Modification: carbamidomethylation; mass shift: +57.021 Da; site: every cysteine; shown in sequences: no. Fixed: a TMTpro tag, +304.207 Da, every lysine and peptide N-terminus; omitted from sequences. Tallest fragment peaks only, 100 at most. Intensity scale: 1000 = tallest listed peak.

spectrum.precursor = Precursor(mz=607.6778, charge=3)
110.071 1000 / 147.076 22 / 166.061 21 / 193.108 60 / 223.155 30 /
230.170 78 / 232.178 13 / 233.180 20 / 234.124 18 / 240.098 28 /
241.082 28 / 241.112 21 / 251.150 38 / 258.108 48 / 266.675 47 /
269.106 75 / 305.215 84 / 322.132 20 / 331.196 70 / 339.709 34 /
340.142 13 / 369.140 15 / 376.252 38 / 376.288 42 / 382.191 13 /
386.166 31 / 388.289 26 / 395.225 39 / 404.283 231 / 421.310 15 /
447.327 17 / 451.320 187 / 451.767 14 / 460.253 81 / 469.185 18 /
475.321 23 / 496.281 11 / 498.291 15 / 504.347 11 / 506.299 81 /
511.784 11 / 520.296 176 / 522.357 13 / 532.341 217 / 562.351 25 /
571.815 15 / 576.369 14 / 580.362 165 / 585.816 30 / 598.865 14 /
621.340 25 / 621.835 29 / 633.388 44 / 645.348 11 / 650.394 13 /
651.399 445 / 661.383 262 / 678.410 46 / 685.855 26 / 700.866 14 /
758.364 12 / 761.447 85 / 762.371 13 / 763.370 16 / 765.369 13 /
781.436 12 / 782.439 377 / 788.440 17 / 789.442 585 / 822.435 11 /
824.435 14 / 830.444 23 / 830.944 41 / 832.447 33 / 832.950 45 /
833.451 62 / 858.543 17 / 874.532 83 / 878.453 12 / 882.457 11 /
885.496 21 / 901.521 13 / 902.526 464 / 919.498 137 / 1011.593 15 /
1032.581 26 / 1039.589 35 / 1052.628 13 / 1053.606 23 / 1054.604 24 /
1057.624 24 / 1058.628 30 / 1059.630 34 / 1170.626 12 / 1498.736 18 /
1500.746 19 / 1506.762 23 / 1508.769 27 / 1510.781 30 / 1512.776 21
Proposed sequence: VQEQLHMAEK
Confidence in the match: 0.99
Modifications: only the fixed ones; Molecular formula: C67[13C]14H135N17[15N]4O23S; Bonds covered: 9 of 9; Species: Homo sapiens; Order not shown by the fragments: none
Peak annotations:
110.071 imm H
223.155 LH-CO internal
240.098 QE-H2O internal
241.112 HM-CO internal
251.150 LH internal
258.108 QE internal
269.106 HM internal
305.215 whole tag
340.142 HMA internal
376.288 a1
382.191 LHM internal
386.166 QEQ internal
404.283 b1
451.320 y1
460.253 y5²⁺
469.185 HMAE internal
504.347 a2
511.784 b6-NH3²⁺
520.296 b6²⁺
532.341 b2
562.351 y2-H2O
571.815 y7-H2O²⁺
580.362 y2
585.816 b7²⁺
621.340 b8²⁺
633.388 a3
645.348 y8²⁺
651.399 y3
661.383 b3
685.855 b9²⁺
700.866 y9-NH3²⁺
761.447 a4
782.439 y4
789.442 b4
874.532 a5
885.496 b5-NH3
902.526 b5
919.498 y5
1011.593 a6
1032.581 y6
1039.589 b6
1170.626 b7

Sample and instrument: The biological source of the sample is Homo sapiens. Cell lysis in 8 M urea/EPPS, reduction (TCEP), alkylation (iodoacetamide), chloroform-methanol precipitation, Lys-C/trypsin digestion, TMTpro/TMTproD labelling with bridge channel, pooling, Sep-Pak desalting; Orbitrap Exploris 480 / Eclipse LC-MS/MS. The sample: material: cells. Peptides were generated by digestion with trypsin. Fragmented using HCD.